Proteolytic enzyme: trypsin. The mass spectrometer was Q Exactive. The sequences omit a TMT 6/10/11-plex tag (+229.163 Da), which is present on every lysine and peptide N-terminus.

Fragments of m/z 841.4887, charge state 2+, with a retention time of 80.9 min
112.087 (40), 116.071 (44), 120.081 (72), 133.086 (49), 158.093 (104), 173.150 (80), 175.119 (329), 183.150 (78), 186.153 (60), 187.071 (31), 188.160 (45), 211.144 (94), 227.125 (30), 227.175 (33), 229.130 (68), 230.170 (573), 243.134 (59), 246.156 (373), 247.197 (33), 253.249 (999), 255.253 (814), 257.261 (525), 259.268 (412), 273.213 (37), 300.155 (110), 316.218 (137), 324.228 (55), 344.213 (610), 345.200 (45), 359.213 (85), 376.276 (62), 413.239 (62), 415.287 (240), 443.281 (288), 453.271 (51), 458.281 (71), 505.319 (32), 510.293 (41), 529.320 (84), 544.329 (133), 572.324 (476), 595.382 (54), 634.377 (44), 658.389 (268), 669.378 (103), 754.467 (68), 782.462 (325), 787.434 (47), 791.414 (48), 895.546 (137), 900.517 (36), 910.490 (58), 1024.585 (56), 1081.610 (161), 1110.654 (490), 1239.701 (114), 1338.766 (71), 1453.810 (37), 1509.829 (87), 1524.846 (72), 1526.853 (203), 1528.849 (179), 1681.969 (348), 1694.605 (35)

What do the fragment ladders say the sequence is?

Neutral precursor mass: 1680.963 Da, from m/z 841.4887 at charge 2+.

y series from the C-terminal end, starting value H2O + H+ (19.018):
y1 175.119: +156.101 = R
y2 246.156: +71.037 = A
y ion 658.389: +412.233 = a gap (residues unknown)
y ion 787.434: +129.045 = E
y ion 900.517: +113.083 = L/I
y ion 1110.654: +210.137 = a gap, perhaps L/I + P
y ion 1239.701: +129.047 = E
y ion 1338.766: +99.065 = V
From the end of the y ladder to the whole peptide (MH+): 343.20 = N with the terminal +229.16

The b series goes from the N-terminus, and its starting value is a proton (1.007):
b1 344.213: +343.206 = N with the terminal +229.16
b2 443.281: +99.068 = V
b3 572.324: +129.043 = E
b4 669.378: +97.054 = P
b5 782.462: +113.084 = L/I
b6 895.546: +113.084 = L/I
b7 1024.585: +129.039 = E
b8 1081.610: +57.025 = G

b 1081.610 plus y 246.156 differs from the neutral mass plus two protons by 355.21 = a gap (residues unknown)

So far the sequence reads NVEPLLEG{355.21}AR, with masses in place of the unread parts. Each L may be isoleucine.

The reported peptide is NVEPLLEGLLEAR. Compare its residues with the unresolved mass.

The gap of 355.21 is LLE, calculated 355.211.
Whole peptide: calculated 1680.961 Da, measured 1680.963.

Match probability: 0.99
Annotation:
- Imm-R-NH3, 112.087
- y1-NH3, 158.093
- y1, 175.119
- internal-PL-CO, 183.150
- internal-EG, 187.071
- internal-PL, 211.144
- internal-LL, 227.175
- y2-NH3, 229.130
- whole tag, 230.170
- internal-LE, 243.134
- y2, 246.156
- internal-LEG, 300.155
- a1, 316.218
- internal-PLL, 324.228
- b1, 344.213
- internal-LLEG, 413.239
- a2, 415.287
- b2, 443.281
- internal-EPLL, 453.271
- internal-PLLEG, 510.293
- a3, 544.329
- b3, 572.324
- y6, 658.389
- b4, 669.378
- a5, 754.467
- b5, 782.462
- y7, 787.434
- b6, 895.546
- y8, 900.517
- b7, 1024.585
- b8, 1081.610
- y10, 1110.654
- y11, 1239.701
- y12, 1338.766
- parent, 1681.969